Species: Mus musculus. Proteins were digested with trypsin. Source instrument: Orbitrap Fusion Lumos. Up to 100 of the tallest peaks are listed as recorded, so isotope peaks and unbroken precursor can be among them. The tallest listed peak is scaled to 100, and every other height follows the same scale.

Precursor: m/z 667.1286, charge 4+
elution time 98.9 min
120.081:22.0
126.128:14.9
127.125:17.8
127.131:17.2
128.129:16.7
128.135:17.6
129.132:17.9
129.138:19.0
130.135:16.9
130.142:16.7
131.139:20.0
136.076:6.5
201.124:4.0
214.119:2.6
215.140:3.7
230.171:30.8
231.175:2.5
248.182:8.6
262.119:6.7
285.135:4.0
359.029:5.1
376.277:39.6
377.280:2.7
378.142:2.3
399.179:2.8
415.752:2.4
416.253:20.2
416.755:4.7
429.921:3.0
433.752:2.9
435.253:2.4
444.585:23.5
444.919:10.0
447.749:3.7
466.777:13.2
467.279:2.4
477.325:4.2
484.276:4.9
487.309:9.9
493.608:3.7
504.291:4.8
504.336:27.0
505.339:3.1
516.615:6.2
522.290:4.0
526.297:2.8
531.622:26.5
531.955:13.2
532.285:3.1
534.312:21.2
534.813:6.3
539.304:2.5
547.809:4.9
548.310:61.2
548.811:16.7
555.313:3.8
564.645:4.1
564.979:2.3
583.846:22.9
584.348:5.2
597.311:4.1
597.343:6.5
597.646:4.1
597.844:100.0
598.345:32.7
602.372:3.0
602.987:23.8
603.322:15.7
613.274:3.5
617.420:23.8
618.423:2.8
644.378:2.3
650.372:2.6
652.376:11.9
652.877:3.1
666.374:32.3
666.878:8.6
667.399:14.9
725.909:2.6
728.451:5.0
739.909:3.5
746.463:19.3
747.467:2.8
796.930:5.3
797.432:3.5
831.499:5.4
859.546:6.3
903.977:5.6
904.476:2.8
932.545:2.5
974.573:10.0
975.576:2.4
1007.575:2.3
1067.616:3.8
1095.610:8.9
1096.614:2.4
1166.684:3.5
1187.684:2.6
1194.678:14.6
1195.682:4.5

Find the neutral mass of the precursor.
Using (m/z − 1.00728) × 4, the mass is 2664.485 Da.

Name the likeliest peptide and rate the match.
(+229.16)-K(+229.16)EDTYVHFNVDIELQK(+229.16) (99%)

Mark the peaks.
  120.081 imm. F
  126.128 tag reporter
  127.125 tag reporter
  127.131 tag reporter
  128.129 tag reporter
  128.135 tag reporter
  129.132 tag reporter
  129.138 tag reporter
  130.135 tag reporter
  130.142 tag reporter
  131.139 tag reporter
  136.076 imm. Y
  214.119 internal NV
  230.171 tag ion
  231.175 tag ion isotope
  262.119 internal FN
  285.135 internal HF
  376.277 y1
  377.280 y1 isotope
  399.179 internal HFN
  416.253 b3^2
  416.755 b3^2 isotope
  444.585 b7^3
  444.919 b7^3 isotope
  466.777 b4^2
  467.279 b4^2 isotope
  484.276 internal IELQ
  487.309 y2-NH3
  493.608 b8^3
  504.336 y2
  505.339 y2 isotope
  531.622 b9^3
  531.955 b9^3 isotope
  532.285 b9^3 2nd isotope
  539.304 b5-H2O^2
  548.310 b5^2
  548.811 b5^2 isotope
  564.645 b10^3
  564.979 b10^3 isotope
  597.844 b6^2
  598.345 b6^2 isotope
  602.987 b11^3
  603.322 b11^3 isotope
  617.420 y3
  618.423 y3 isotope
  728.451 y4-H2O
  739.909 b8^2
  746.463 y4
  747.467 y4 isotope
  796.930 b9^2
  797.432 b9^2 isotope
  831.499 b3
  859.546 y5
  903.977 b11^2
  904.476 b11^2 isotope
  932.545 b4
  974.573 y6
  975.576 y6 isotope
  1067.616 a5
  1095.610 b5
  1096.614 b5 isotope
  1166.684 a6
  1187.684 y8
  1194.678 b6
  1195.682 b6 isotope

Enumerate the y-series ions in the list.
y1, y2, y3, y4, y5, y6 and y8.

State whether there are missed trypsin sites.
Uncut after K1; total 1.

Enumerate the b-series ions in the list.
b3, b4, b5, b6, b7, b8, b9, b10 and b11.

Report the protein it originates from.
Axin interactor, dorsalization-associated protein (Aida, Q8C4Q6), residues 212 to 227.